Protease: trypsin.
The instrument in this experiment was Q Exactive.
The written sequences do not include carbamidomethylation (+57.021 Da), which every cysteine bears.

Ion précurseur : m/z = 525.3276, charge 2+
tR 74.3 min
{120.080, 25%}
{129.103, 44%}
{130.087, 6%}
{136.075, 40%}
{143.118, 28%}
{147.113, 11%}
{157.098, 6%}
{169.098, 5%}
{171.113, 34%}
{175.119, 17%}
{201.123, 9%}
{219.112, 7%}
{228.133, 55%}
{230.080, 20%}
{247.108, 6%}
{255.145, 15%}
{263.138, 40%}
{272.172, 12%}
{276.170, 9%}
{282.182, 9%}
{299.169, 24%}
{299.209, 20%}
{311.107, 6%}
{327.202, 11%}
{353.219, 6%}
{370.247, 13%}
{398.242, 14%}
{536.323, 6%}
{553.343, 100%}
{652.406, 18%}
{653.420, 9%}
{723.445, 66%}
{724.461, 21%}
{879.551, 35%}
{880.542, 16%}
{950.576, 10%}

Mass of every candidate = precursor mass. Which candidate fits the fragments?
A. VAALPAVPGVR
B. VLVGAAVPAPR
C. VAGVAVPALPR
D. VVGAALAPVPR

Best fit: C
Tally of matched b and y ions: 4 for A, 3 for B, 11 for C and 7 for D.

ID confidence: very strong, 99%
What each peak is: [(129.103, "int GV-28"), (143.118, "a2"), (157.098, "int GV"), (169.098, "int PA"), (171.113, "b2"), (175.119, "y1"), (228.133, "b3"), (255.145, "y2-17"), (272.172, "y2"), (282.182, "int PAL"), (299.169, "int AGVA"), (299.209, "a4"), (327.202, "b4"), (370.247, "a5"), (398.242, "b5"), (536.323, "y5-17"), (553.343, "y5"), (652.406, "y6"), (723.445, "y7"), (879.551, "y9"), (950.576, "y10")]